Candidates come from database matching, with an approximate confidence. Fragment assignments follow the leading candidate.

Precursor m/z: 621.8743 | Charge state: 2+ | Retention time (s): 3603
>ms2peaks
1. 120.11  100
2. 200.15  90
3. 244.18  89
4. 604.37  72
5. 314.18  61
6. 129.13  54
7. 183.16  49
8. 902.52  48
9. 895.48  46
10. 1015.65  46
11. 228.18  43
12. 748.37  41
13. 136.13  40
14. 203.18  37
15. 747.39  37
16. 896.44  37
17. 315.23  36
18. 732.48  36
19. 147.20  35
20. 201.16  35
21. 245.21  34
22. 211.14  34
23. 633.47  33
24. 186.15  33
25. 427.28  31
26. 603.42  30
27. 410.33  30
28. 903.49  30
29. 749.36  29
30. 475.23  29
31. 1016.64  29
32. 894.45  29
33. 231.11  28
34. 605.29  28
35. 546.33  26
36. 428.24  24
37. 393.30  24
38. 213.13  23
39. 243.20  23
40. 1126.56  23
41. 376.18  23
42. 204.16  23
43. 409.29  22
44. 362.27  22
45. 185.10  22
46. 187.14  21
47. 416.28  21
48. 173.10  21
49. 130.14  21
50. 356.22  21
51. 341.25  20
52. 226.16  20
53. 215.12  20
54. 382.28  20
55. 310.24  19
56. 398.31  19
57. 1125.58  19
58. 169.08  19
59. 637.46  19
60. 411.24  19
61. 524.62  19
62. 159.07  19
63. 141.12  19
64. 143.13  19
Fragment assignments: 147.20 is y1 +K, 362.27 is y3 +QS, 475.23 is y4 +I, 546.33 is y5 +A, 633.47 is y6 +S, 732.48 is y7 +V, 902.52 is y9 +GI, 1015.65 is y10 +L, 228.18 is b2 +NI, 341.25 is b3 +L, 398.31 is b4 +G, 129.13 is y1-18, 211.14 is b2-17, 200.15 is a2, 903.49 is y9 iso1, 1016.64 is y10 iso1
Possible identities:
1) NILGIVSAIQSK (firm, 99%)
PTMs: none; Calculated monoisotopic mass: 1241.7343 Da; Explained intensity: 28%; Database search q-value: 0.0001; Protein match: Dynactin subunit 2 (A0A913YL04); Protein's organism: Exaiptasia diaphana

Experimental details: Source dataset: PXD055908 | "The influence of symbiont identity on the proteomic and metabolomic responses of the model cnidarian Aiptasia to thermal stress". Taxon: Exaiptasia diaphana. Sample conditions: material: host tissue fraction (symbionts removed). Proteolysis: trypsin. Instrument = Orbitrap Fusion Lumos; fragmentation = HCD. Fragments were measured at unit resolution, so match them within 0.5 m/z.